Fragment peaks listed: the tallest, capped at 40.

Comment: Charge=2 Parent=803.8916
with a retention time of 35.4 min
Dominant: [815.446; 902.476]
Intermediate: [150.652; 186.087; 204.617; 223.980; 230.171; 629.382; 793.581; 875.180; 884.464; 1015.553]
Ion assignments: 629.382 -> b4, 815.446 -> b6 +AD, 902.476 -> b7 +S, 1015.553 -> b8 +I, 884.464 -> b7-H2O, 186.087 -> int GQ, 230.171 -> cleaved tag
Candidate: (+229.16)-IASQADSIGQEAMG
Chance of being right: 70%
Runners-up: none found
Measured neutral mass: 1605.769 Da

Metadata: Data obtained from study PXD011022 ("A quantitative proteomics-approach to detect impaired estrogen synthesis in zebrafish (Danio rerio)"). Sample from Danio rerio. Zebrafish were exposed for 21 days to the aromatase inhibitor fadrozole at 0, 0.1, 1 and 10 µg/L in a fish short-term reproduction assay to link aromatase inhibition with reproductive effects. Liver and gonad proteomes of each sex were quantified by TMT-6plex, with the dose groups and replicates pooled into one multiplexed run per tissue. The sample: material: liver; time: 21 days exposure. Protein digestion was performed with trypsin. Which instrument? Q Exactive.